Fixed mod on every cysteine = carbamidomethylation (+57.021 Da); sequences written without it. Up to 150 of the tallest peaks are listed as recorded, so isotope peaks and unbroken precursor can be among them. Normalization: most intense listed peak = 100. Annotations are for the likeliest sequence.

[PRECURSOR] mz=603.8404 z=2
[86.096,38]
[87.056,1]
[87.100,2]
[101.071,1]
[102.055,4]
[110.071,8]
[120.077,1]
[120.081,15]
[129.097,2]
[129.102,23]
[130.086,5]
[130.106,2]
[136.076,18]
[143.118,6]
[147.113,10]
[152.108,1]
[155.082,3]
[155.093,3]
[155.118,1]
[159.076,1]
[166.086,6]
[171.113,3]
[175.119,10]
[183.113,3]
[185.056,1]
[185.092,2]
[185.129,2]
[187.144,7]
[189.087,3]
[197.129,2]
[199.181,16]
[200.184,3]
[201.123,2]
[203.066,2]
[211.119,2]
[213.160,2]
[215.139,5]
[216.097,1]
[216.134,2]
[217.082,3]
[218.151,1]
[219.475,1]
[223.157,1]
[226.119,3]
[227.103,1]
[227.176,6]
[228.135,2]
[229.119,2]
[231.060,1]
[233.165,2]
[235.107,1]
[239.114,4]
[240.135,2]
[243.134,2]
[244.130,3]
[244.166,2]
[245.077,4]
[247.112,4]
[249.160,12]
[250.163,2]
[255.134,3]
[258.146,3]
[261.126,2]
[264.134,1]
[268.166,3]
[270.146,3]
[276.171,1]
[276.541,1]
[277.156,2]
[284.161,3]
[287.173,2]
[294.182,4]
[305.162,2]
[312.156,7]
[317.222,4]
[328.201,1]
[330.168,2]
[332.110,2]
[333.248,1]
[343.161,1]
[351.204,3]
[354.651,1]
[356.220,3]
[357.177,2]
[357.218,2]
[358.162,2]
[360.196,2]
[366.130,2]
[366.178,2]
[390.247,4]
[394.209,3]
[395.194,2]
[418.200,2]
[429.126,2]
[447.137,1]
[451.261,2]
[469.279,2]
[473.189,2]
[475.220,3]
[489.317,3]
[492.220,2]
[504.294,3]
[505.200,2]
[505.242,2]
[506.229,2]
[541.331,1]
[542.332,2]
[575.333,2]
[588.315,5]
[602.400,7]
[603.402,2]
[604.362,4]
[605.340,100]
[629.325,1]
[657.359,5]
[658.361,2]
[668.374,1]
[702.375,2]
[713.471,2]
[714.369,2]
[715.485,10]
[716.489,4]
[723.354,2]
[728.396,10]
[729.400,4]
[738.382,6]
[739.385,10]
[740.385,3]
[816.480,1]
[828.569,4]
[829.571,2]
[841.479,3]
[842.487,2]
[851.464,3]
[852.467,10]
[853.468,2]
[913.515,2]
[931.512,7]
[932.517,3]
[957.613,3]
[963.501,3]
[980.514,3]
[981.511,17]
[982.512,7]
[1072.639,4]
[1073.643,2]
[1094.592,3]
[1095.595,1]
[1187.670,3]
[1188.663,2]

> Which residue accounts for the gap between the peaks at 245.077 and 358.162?
The step is 113.085; leucine or isoleucine (L/I) has residue mass 113.084 and matches it.

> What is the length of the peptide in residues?
It has 10 residues.

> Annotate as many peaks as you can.
147.11: y1+, 294.18: y2+, 351.20: y3+, 245.08: b2+, 358.16: b3+, 129.10: y1-H2O+, 130.09: y1-NH3+, 276.17: y2-H2O+, 277.16: y2-NH3+, 217.08: a2+, 330.17: a3+, 356.22: int. ILE, 86.10: L/I immonium, 102.06: E immonium, 120.08: F immonium, 87.10: L/I immonium 13C, 130.11: y1-H2O+ 13C, 357.22: int. ILE 13C

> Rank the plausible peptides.
(+42.01)-N(+0.98)SILEKKGFK (0.99)

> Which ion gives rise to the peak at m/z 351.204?
It is y3+ at m/z 351.204: the last 3 residues (GFK), charge 1+.

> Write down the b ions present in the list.
b2 and b3.

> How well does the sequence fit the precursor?
A theoretical m/z of 603.8401 puts the error at +0.5 ppm.

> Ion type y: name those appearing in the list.
y1, y2 and y3.